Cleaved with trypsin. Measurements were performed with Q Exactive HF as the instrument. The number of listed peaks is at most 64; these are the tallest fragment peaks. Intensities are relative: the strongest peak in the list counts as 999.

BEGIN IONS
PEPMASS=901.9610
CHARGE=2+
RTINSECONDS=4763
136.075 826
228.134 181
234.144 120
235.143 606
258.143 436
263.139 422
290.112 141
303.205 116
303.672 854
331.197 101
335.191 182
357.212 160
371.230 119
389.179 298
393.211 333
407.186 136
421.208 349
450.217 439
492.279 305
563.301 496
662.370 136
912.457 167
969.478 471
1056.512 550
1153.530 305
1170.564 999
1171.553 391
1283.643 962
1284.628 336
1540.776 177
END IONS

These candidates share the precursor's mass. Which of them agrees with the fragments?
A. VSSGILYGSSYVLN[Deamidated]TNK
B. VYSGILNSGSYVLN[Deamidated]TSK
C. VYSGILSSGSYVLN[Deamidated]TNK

B (VYSGILNSGSYVLN[Deamidated]TSK). How many b and y ions does each candidate match? 0 for A, 13 for B and 5 for C.

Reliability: confident
Fragment matches: 234.144 [y2] | 335.191 [y3] | 450.217 [y4] | 563.301 [y5] | 662.370 [y6] | 912.457 [y8] | 969.478 [y9] | 1056.512 [y10] | 1170.564 [y11] | 1283.643 [y12] | 1540.776 [y15] | 263.139 [b2] | 407.186 [b4] | 1153.530 [y11-NH3] | 389.179 [b4-H2O] | 235.143 [a2] | 228.134 [internal LN] | 258.143 [internal SGI] | 421.208 [internal YSGI] | 136.075 [imm Y]